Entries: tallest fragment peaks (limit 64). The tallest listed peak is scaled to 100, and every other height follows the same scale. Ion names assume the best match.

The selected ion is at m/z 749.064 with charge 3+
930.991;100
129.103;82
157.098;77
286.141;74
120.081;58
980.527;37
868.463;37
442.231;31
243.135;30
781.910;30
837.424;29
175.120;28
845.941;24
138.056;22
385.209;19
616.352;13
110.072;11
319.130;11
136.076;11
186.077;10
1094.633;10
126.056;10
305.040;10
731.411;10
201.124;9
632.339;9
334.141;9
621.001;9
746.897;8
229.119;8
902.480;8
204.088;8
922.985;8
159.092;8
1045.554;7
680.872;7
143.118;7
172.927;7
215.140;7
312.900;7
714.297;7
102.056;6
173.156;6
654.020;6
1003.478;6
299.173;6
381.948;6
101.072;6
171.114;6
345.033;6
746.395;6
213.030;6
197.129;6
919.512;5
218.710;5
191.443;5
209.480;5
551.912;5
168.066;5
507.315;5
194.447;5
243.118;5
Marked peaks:
175.12: y1 +R
632.34: y5
731.41: y6 +V
868.46: y7 +H
1094.63: y9 +LI
616.35: y10++ +H
680.87: y11++ +E
746.40: y12++ +M
781.91: y13++ +A
845.94: y14++ +Q
902.48: y15++ +I
930.99: y16++ +G
621.00: y16+++
980.53: y17++ +V
654.02: y17+++
157.10: b1 +(carb)-L
286.14: b2 +E
385.21: b3 +V
442.23: b4 +G
837.42: y14-NH3++
129.10: a1
143.12: internal GI-CO
171.11: internal GI
201.12: internal EV-CO
229.12: internal EV
299.17: internal GIQ
101.07: imm Q
102.06: imm E
110.07: imm H
746.90: y12++ M+1
Candidate: (carb)-LEVGIQAMEHLIHVLQTDR [near certain]
Elemental formula: C97H161N29O30S
Calculated mass: 2244.1685 Da
Explained intensity: 70%
Bonds covered: 14 of 18
Protein: General vesicular transport factor p115 (USO1, O60763)
Observed mass: 2244.170 Da
Order not fixed by the main ion series: L15-D18

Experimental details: Taxonomy: Homo sapiens. The sample: material: kidney tissue; method: LC-MS/MS, Q Exactive HF. The protease here was trypsin. Dissociation method: HCD.